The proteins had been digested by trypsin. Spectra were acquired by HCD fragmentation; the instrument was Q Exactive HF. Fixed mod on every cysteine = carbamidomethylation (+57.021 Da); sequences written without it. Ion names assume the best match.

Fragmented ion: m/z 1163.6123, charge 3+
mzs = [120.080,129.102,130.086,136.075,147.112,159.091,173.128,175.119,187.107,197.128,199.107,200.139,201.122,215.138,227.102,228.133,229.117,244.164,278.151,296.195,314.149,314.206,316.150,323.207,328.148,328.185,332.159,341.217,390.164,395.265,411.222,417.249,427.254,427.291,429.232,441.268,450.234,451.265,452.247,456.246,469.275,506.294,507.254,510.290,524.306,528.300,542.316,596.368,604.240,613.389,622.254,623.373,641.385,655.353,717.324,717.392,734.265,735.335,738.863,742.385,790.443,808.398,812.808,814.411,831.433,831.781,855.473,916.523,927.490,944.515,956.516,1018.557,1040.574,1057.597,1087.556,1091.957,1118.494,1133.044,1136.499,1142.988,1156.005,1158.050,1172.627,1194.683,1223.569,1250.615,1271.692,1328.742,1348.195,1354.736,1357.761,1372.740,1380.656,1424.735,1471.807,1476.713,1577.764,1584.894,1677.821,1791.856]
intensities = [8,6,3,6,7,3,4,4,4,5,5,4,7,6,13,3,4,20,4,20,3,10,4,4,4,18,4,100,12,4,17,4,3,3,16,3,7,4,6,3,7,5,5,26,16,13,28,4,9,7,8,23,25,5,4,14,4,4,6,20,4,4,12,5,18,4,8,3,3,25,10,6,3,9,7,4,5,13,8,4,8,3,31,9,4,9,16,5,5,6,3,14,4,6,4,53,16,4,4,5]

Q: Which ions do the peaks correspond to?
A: y1-H2O = 129.10; y1-NH3 = 130.09; Y immonium = 136.08; y1 = 147.11; W immonium = 159.09; internal TV-CO = 173.13; b2-H2O = 197.13; internal PT = 199.11; internal IN-CO = 200.14; internal TV = 201.12; b2 = 215.14; internal PE = 227.10; internal IN = 228.13; internal LD = 229.12; y2 = 244.16; b3-H2O = 296.20; b3 = 314.21; internal DVT = 316.15; y3-H2O = 323.21; internal TPE = 328.15; internal VLD = 328.19; y3 = 341.22; internal PEY = 390.16; internal VLDV = 427.25; b4 = 427.29; internal TVLD = 429.23; internal ILDV = 441.27; internal PGPPT = 450.23; y4-H2O = 451.27; y4-NH3 = 452.25; internal NILD = 456.25; y4 = 469.28; internal PGPPTG = 507.25; b5-H2O = 524.31; b5 = 542.32; a6 = 613.39; internal PEYMT = 622.25; b6-H2O = 623.37; b6 = 641.39; y5 = 655.35; internal PEYMTI = 735.34; y12²⁺ = 738.86; y6 = 742.39; y7 = 855.47; y8 = 956.52; y9 = 1087.56; y10 = 1250.62; b14 = 1357.76; y26²⁺ = 1424.74; b15 = 1471.81; y12 = 1476.71; y13 = 1577.76; b16 = 1584.89; y15 = 1791.86

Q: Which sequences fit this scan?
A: LTVLDVPGPPTGPINILDVTPEYMTISWQPPK
Est. probability: 99%